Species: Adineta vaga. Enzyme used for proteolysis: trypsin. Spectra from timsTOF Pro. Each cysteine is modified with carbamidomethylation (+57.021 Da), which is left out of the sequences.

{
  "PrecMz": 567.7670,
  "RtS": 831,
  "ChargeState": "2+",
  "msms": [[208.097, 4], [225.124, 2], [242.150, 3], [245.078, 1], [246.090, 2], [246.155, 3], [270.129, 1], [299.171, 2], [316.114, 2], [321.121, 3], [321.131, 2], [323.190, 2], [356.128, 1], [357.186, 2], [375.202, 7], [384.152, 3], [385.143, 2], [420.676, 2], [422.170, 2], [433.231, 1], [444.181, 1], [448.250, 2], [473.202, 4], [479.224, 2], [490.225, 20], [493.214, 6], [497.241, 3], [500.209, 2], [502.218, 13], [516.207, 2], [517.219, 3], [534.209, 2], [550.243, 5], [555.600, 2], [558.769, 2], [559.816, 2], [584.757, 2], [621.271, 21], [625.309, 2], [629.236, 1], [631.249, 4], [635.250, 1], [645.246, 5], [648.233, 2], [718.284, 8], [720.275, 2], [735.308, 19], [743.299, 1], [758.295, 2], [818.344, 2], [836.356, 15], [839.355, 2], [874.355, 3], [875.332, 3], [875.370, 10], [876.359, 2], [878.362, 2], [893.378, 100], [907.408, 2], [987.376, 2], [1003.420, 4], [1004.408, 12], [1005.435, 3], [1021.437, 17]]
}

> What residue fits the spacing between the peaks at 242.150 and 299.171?
The step is 57.021; glycine (G) has residue mass 57.021 and matches it.

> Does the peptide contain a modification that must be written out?
None to report.

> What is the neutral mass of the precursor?
Neutral mass: 1133.519 Da; formula: (m/z − 1.00728) × 2.

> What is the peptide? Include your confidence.
LQGTNMDEAR
Est. probability: 99%
Other candidates: none found

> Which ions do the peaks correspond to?
225.124,b2-17
242.150,b2
245.078,DE internal
246.090,NM internal
246.155,y2
299.171,b3
316.114,DEA internal
357.186,y3-18
375.202,y3
473.202,y4-17
490.225,y4
497.241,b5-17
502.218,y9-18^2+
621.271,y5
718.284,y6-17
735.308,y6
743.299,b7-17
818.344,y7-18
836.356,y7
875.370,y8-18
876.359,y8-17
893.378,y8
1003.420,y9-18
1004.408,y9-17
1021.437,y9

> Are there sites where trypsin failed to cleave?
No.

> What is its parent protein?
Succinate--CoA ligase [ADP-forming] subunit beta, mitochondrial (XAT740_LOCUS45410, A0A815ZBF2, Adineta ricciae), residues 409 to 418; the same sequence is also encoded elsewhere (other genes: 11).

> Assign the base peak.
m/z 893.378 represents y8, namely the last 8 residues (GTNMDEAR), charge 1+.